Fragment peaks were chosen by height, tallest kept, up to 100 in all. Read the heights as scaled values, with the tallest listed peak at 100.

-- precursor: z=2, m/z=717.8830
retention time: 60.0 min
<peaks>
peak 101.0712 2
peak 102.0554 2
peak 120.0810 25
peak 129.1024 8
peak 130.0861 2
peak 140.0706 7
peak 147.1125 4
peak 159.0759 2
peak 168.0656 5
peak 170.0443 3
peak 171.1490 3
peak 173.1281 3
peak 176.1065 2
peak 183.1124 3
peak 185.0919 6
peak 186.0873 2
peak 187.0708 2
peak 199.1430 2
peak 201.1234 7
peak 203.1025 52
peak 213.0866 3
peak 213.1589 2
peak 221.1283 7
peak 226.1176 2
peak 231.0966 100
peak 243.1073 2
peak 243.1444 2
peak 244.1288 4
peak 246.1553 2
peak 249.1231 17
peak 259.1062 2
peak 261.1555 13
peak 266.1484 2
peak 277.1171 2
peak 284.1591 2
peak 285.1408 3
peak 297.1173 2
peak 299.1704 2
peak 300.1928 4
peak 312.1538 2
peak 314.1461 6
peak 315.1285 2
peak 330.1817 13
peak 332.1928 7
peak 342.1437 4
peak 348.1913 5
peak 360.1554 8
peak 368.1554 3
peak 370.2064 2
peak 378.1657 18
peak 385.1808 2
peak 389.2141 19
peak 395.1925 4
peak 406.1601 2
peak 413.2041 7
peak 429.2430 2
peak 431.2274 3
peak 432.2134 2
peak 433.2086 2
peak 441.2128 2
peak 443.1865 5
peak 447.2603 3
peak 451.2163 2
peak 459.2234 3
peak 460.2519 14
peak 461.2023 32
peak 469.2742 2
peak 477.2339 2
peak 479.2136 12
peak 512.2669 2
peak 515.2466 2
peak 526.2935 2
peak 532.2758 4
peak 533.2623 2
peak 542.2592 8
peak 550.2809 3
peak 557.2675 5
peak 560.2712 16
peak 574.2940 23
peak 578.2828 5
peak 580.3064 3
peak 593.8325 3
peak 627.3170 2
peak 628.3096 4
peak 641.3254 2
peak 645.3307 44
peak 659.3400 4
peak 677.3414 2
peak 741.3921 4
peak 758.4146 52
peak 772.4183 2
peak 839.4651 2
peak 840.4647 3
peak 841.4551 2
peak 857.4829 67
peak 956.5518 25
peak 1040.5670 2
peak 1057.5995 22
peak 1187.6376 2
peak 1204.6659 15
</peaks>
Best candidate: TEFTVVLANAGANK [very strong]
PTMs: none
Chemical formula: C63H103N17O21
Calculated monoisotopic mass: 1433.7514 Da
Error: +0.0 ppm
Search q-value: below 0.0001
Protein's organism: Myxococcus xanthus
Residues whose order the peaks leave open: T1-E2
Annotated peaks: y1 = 147.1125, y2 = 261.1555, y3 = 332.1928, y4 = 389.2141, y5 = 460.2519, y6 = 574.2940, y7 = 645.3307, y8 = 758.4146, y9 = 857.4829, y9++ = 429.2430, y10 = 956.5518, y11 = 1057.5995, y12 = 1204.6659, b2 = 231.0966, b3 = 378.1657, b4 = 479.2136, b5 = 578.2828, y1-H2O = 129.1024, y1-NH3 = 130.0861, y2-H2O = 243.1444, y2-NH3 = 244.1288, y6-NH3 = 557.2675, y7-NH3 = 628.3096, y8-NH3 = 741.3921, y9-NH3 = 840.4647, y11-NH3 = 1040.5670, y12-NH3 = 1187.6376, y12-H2O++ = 593.8325, b2-H2O = 213.0866, b3-H2O = 360.1554, b4-H2O = 461.2023, b5-H2O = 560.2712, b6-H2O = 659.3400, b7-H2O = 772.4183, a2 = 203.1025, a4 = 451.2163, internal VV-CO = 171.1490, internal TV-CO = 173.1281, internal TV-H2O = 183.1124, internal AN = 186.0873, internal VV = 199.1430, internal TV = 201.1234, internal VL = 213.1589, internal FT-CO = 221.1283, internal NAG = 243.1073, internal FT = 249.1231, internal EF-H2O = 259.1062, internal EF = 277.1171, internal LAN = 299.1704, internal TVV = 300.1928, internal ANAG = 314.1461, internal FTV-H2O = 330.1817, internal FTV = 348.1913, internal LANA = 370.2064, internal FTVV = 447.2603, internal EFTV = 477.2339, E immonium = 102.0554, F immonium = 120.0810

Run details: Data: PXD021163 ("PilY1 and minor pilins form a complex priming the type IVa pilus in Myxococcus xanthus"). The sample was prepared from Myxococcus xanthus DK 1622. Proteins were cut into peptides with trypsin. The mass spectrometer was Q Exactive.